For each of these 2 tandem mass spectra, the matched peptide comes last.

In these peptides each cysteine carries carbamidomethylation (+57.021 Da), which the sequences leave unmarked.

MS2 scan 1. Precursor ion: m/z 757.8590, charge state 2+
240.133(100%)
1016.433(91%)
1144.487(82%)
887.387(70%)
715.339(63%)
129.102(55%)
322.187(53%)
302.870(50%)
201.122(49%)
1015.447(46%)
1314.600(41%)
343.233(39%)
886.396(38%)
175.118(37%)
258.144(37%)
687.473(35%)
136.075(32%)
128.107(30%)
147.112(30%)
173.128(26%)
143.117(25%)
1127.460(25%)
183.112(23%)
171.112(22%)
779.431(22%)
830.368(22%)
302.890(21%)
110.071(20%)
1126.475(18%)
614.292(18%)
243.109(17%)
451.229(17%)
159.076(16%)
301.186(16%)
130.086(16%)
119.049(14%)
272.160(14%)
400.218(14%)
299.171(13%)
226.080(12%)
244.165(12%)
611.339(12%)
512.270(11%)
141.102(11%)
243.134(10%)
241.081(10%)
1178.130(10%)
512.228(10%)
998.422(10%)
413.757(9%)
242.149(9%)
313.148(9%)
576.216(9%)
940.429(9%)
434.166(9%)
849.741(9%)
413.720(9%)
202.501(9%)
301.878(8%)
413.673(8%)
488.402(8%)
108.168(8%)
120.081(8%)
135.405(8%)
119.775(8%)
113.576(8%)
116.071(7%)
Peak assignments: 175.12: y1 +R; 322.19: y2 +F; 451.23: y3 +E; 614.29: y4 +Y; 715.34: y5 +T; 830.37: y6 +N[Deamidated]; 887.39: y7 +G; 1016.43: y8 +E; 1144.49: y9 +Q; 1314.60: y11 +GL; 201.12: b2 +VT; 258.14: b3 +G; 998.42: y8-H2O; 1126.48: y9-H2O; 1127.46: y9-NH3; 183.11: b2-H2O; 240.13: b3-H2O; 173.13: a2; 143.12: internal-GL-CO; 159.08: internal-TG; 171.11: internal-GL; 242.15: internal-LQ; 272.16: internal-TGL; 299.17: internal-GLQ; 400.22: internal-TGLQ; 120.08: Imm-F; 136.08: Imm-Y
Best match: VTGLQEGN[Deamidated]TYEFR 99%
Modified residues: deamidation on N8 | Theoretical neutral mass: 1513.7049 Da | Protein's organism: Mus musculus

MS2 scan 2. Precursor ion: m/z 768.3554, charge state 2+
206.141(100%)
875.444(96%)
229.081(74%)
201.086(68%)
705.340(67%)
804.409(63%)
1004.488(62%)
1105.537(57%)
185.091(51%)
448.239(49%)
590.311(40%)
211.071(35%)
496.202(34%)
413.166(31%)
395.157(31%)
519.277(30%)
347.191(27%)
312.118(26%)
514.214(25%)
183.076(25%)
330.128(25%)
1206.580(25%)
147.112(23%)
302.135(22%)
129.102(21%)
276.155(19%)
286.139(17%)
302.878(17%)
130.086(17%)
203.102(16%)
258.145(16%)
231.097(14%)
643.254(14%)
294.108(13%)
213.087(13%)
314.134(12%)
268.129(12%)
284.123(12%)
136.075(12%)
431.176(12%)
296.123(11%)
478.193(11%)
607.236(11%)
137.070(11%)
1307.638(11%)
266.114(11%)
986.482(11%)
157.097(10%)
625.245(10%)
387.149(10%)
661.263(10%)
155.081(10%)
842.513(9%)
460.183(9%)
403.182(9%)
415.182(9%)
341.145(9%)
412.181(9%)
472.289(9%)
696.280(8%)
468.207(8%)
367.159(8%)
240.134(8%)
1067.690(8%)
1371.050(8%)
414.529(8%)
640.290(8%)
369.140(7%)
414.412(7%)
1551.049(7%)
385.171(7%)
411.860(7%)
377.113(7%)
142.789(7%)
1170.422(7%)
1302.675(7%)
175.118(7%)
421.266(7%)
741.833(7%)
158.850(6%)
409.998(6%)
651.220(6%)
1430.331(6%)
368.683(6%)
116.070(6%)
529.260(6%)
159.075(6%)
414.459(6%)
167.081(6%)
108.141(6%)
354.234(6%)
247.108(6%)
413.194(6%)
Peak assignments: 147.11: y1 +K; 276.16: y2 +E; 347.19: y3 +A; 448.24: y4 +T; 519.28: y5 +A; 590.31: y6 +A; 705.34: y7 +D; 804.41: y8 +V; 875.44: y9 +A; 1004.49: y10 +E; 1105.54: y11 +T; 1206.58: y12 +T; 1307.64: y13 +T; 229.08: b2 +[Acetyl]-GE; 330.13: b3 +T; 431.18: b4 +T; 661.26: b6 +TE; 129.10: y1-H2O; 130.09: y1-NH3; 258.15: y2-H2O; 986.48: y10-H2O; 211.07: b2-H2O; 312.12: b3-H2O; 413.17: b4-H2O; 514.21: b5-H2O; 643.25: b6-H2O; 201.09: a2; 302.14: a3; 403.18: a4; 185.09: internal-TT-H2O; 203.10: internal-TT; 213.09: internal-ET-H2O; 231.10: internal-ET; 286.14: internal-AVD; 415.18: internal-EAVD
Best match: [Acetyl]-GETTTEAVDAATAEK 85%
Modified residues: acetylation on the N-terminus | Theoretical neutral mass: 1534.6999 Da | Protein's organism: Streptococcus sp.

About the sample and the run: The sample is from Mus musculus. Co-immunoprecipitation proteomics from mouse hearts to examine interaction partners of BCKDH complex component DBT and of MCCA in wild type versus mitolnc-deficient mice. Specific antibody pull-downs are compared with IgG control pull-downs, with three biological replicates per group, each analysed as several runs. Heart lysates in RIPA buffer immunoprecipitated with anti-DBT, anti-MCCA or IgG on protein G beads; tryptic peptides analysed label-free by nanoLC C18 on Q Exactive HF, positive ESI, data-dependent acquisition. Recorded for this sample: genotype: wild type; treatment: IgG control pull-down. The proteins had been digested by trypsin. Method used for fragmentation: HCD.